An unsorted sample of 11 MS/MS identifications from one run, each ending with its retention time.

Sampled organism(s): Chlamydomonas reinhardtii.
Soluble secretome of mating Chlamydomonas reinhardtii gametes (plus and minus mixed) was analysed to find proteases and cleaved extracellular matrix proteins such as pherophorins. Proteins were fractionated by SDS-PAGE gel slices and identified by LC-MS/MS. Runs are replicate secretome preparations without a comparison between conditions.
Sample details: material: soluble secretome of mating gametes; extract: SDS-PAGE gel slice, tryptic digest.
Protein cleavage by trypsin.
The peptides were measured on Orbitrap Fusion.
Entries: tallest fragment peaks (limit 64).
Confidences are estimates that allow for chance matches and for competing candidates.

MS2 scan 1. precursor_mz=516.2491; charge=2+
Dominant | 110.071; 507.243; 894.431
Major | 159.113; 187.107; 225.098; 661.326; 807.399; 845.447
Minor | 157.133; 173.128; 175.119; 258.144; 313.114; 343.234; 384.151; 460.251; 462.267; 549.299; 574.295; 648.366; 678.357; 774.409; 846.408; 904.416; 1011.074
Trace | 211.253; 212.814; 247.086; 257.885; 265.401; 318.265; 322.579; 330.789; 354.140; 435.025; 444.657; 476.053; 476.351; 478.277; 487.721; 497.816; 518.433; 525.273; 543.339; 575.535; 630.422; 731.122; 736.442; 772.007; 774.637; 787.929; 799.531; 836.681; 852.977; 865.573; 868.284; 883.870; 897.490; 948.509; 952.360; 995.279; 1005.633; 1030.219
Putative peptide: HSEAEGVFR (confident)
Fragment assignments: {"Imm-H": 110.071, "y1": 175.119, "b2": 225.098, "b3": 354.140, "y4": 478.277, "p-H2O^2": 507.243, "y6-NH3": 661.326, "y6": 678.357, "y7": 807.399, "y8": 894.431}
RT: 33.6 min

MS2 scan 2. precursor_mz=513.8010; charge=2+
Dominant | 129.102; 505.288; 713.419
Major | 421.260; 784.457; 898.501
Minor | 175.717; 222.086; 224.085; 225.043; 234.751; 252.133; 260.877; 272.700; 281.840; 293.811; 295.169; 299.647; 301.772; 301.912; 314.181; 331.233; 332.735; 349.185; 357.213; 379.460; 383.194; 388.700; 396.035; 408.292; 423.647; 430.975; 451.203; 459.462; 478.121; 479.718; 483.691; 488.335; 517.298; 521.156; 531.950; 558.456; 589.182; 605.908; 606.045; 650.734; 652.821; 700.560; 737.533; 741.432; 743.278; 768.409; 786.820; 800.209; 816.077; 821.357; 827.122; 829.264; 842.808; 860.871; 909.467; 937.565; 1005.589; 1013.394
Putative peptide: KNAPVGEALK (confident)
Fragment assignments: {"y1-H2O": 129.102, "b3": 314.181, "y3": 331.233, "y7^2": 357.213, "internal PVGE": 383.194, "p-NH3^2": 505.288, "y5": 517.298, "y7": 713.419, "y8": 784.457, "y9": 898.501}
RT: 26.2 min

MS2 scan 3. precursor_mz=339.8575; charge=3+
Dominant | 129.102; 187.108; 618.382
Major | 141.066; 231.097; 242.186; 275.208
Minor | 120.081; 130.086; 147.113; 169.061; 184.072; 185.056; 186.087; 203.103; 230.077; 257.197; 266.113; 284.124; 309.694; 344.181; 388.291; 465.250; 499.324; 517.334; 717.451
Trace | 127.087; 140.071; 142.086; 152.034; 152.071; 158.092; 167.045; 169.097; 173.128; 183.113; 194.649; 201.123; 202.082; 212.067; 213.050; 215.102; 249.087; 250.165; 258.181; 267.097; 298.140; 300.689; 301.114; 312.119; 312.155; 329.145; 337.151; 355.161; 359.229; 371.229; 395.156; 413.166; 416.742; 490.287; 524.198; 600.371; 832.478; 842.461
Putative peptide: ANDVTELKK (confident)
Fragment assignments: {"y1-H2O": 129.102, "y1-NH3": 130.086, "y1": 147.113, "a2": 158.092, "b2-NH3": 169.061, "b2": 186.087, "y3^2": 194.649, "y4-H2O^2": 250.165, "y2-H2O": 257.197, "y2-NH3": 258.181, "y2": 275.208, "y5-H2O^2": 300.689, "b3": 301.114, "y5^2": 309.694, "internal NDV": 329.145, "internal TEL": 344.181, "y6^2": 359.229, "internal ELK": 371.229, "y3": 388.291, "y7^2": 416.742, "y8-NH3^2": 465.250, "y4-H2O": 499.324, "y4": 517.334, "y5-H2O": 600.371, "y5": 618.382, "y6": 717.451, "y7": 832.478}
RT: 22.7 min

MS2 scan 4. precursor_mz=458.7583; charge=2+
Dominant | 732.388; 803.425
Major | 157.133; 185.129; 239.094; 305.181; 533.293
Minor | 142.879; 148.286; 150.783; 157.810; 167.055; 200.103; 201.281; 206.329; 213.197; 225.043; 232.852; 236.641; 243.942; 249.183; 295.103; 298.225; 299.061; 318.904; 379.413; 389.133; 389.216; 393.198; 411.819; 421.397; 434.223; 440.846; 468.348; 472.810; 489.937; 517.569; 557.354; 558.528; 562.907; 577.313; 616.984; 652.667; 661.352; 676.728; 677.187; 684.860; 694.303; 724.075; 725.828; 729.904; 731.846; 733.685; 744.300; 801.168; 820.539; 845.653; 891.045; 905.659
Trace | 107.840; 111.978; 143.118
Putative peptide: IAAQVEASK (confident)
Fragment assignments: {"a2": 157.133, "b2": 185.129, "y3": 305.181, "y4": 434.223, "y5": 533.293, "y6": 661.352, "y7": 732.388, "y8": 803.425}
RT: 23.5 min

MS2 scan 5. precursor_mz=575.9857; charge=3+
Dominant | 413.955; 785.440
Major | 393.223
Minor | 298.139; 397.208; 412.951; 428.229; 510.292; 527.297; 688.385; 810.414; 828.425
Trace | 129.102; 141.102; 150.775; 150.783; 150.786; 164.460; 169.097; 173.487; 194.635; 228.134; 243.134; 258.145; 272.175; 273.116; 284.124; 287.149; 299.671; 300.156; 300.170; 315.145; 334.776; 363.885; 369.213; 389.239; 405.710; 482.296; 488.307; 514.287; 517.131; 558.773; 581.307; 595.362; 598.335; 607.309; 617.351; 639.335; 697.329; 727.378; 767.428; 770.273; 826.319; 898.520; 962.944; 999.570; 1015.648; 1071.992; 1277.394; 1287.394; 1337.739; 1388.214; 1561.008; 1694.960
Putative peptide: IWQVAETLPAEVLEK (confident)
Fragment assignments: {"y1-H2O": 129.102, "internal PA-CO": 141.102, "internal PA": 169.097, "internal QV": 228.134, "internal LE": 243.134, "y2-H2O": 258.145, "a2": 272.175, "internal WQ-CO": 287.149, "internal PAE": 298.139, "internal VAE": 300.156, "b2": 300.170, "internal WQ": 315.145, "y3": 389.239, "y7^2": 393.223, "internal PAEV": 397.208, "b3": 428.229, "y4": 488.307, "internal PAEVL": 510.292, "b4": 527.297, "b5-NH3": 581.307, "b5": 598.335, "y5": 617.351, "internal PAEVLE": 639.335, "y6": 688.385, "b6": 727.378, "y7-H2O": 767.428, "y7": 785.440, "b7-H2O": 810.414, "b7": 828.425, "y8": 898.520, "y9": 999.570}
RT: 108.9 min

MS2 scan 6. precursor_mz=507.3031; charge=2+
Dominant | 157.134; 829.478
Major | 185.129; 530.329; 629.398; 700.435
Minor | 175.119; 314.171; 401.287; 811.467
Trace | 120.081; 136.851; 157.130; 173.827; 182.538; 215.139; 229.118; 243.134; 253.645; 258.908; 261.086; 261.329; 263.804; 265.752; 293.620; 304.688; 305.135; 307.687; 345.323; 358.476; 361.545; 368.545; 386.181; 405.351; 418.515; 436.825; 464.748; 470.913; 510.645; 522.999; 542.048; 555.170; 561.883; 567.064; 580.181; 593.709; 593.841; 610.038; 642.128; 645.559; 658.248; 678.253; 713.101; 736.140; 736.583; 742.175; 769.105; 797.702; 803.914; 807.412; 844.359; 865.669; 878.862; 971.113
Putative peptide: ALEAVELIR (confident)
Fragment assignments: {"a2": 157.134, "y1": 175.119, "b2": 185.129, "internal LE-CO": 215.139, "internal VE": 229.118, "internal LE": 243.134, "b3": 314.171, "y3": 401.287, "y4": 530.329, "y5": 629.398, "y6": 700.435, "y7-H2O": 811.467, "y7": 829.478}
RT: 83.4 min

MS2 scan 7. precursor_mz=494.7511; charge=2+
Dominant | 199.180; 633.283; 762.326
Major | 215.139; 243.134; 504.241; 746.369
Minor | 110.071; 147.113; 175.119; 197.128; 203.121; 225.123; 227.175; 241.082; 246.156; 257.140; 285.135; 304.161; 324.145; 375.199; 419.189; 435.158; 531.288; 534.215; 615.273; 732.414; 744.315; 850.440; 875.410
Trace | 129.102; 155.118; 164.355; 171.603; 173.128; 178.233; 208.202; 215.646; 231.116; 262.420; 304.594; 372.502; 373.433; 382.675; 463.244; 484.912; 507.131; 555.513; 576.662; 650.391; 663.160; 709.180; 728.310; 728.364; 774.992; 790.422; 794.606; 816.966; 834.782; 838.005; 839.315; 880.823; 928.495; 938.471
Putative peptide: ELLEEEAR (confident)
Fragment assignments: {"y1": 175.119, "a2": 215.139, "b2-H2O": 225.123, "b2": 243.134, "y2": 246.156, "y3": 375.199, "y4": 504.241, "y5-H2O": 615.273, "y5": 633.283, "y6-H2O": 728.364, "y6": 746.369}
RT: 43.4 min

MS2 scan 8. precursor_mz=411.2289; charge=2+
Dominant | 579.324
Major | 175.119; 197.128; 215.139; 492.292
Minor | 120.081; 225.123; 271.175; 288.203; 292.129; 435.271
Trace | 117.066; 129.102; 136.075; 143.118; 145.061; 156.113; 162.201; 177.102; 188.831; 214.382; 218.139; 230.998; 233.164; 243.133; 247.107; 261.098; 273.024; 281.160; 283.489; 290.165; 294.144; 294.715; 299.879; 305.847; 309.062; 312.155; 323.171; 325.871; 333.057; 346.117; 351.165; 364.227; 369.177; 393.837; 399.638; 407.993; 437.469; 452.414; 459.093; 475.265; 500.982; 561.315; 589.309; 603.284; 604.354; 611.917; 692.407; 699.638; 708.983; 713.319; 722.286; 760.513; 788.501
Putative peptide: ELSGFIR (confident)
Fragment assignments: {"internal SG-CO": 117.066, "Imm-F": 120.081, "internal SG": 145.061, "y1": 175.119, "a2": 215.139, "b2-H2O": 225.123, "b2": 243.133, "y2-NH3": 271.175, "y5-H2O^2": 281.160, "y2": 288.203, "y5^2": 290.165, "internal SGF": 292.129, "b3-H2O": 312.155, "b4-H2O": 369.177, "y3": 435.271, "y4-NH3": 475.265, "y4": 492.292, "y5-H2O": 561.315, "y5": 579.324, "y6": 692.407}
RT: 64.1 min

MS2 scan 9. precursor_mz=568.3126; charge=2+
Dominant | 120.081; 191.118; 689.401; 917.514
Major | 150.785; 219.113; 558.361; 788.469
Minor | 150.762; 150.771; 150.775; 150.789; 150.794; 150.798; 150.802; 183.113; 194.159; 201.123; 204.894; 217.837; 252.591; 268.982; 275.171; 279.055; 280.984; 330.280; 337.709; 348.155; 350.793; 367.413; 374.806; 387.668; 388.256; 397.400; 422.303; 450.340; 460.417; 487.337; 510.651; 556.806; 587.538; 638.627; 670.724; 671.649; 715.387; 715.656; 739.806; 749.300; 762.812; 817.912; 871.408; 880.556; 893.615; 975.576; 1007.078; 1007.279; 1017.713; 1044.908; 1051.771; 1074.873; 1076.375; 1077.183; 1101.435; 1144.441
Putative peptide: FAEVMGLLGAK (confident)
Fragment assignments: {"Imm-F": 120.081, "a2": 191.118, "y2-NH3": 201.123, "b2": 219.113, "y3": 275.171, "b3": 348.155, "y4": 388.256, "y6": 558.361, "y7": 689.401, "y8": 788.469, "y9": 917.514}
RT: 99.4 min

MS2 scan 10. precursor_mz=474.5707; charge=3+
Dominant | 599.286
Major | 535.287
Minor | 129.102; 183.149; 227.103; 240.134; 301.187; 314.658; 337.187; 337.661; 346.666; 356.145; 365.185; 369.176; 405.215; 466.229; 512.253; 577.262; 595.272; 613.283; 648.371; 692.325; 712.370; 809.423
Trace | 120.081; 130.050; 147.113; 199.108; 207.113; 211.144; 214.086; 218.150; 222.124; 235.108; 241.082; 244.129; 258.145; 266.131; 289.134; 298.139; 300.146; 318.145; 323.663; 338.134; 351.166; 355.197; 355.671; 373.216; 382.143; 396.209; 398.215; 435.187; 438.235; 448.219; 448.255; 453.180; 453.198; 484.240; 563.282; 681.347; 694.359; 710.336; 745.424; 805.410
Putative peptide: EKPEEPLSFM[Oxidation]AK (confident)
Fragment assignments: {"Imm-F": 120.081, "y1-H2O": 129.102, "y1": 147.113, "internal PL-CO": 183.149, "internal PE-CO": 199.108, "internal SF-CO": 207.113, "internal PL": 211.144, "y2": 218.150, "internal PE": 227.103, "internal SF": 235.108, "b2-H2O": 240.134, "b2": 258.145, "b5-H2O^2": 298.139, "y5^2": 300.146, "y3-CH4SO": 301.187, "b3-H2O": 337.187, "internal PEE-H2O": 338.134, "b6-H2O^2": 346.666, "b3": 355.197, "b6^2": 355.671, "internal PEE": 356.145, "y3": 365.185, "y7-CH4SO^2": 373.216, "internal SFM[Oxidation]": 382.143, "y7-H2O^2": 396.209, "y7^2": 405.215, "y4-CH4SO": 448.255, "internal SFM[Oxidation]A": 453.180, "internal PEEP": 453.198, "b4-H2O": 466.229, "b4": 484.240, "y4": 512.253, "y5-CH4SO": 535.287, "b5-H2O": 595.272, "y5": 599.286, "b5": 613.283, "y6-CH4SO": 648.371, "b6-H2O": 692.325, "y6-H2O": 694.359, "b6": 710.336, "y6": 712.370, "y7-CH4SO": 745.424, "b7-H2O": 805.410, "y7": 809.423}
RT: 55.2 min

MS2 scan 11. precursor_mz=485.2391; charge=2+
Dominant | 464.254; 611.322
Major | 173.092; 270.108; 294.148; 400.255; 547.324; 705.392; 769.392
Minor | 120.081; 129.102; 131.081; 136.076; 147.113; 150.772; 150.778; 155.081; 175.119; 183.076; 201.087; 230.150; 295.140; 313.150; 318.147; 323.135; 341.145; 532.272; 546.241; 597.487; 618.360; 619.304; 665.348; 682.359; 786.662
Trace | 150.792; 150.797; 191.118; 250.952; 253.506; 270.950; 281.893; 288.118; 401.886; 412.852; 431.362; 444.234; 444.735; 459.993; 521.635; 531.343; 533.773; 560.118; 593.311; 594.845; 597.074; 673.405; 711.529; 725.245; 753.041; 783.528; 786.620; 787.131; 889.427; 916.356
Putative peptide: EASAFGLM[Oxidation]K (confident)
Fragment assignments: {"Imm-F": 120.081, "y1-H2O": 129.102, "y1": 147.113, "a2": 173.092, "b2-H2O": 183.076, "b2": 201.087, "y2-CH4SO": 230.150, "b3-H2O": 270.108, "b3": 288.118, "y2": 294.148, "internal GLM[Oxidation]": 318.147, "b4-H2O": 341.145, "y4-CH4SO": 400.255, "y4": 464.254, "y5-CH4SO": 547.324, "y5": 611.322, "y6-CH4SO": 618.360, "y6": 682.359, "y7-CH4SO": 705.392, "y7": 769.392}
RT: 49.4 min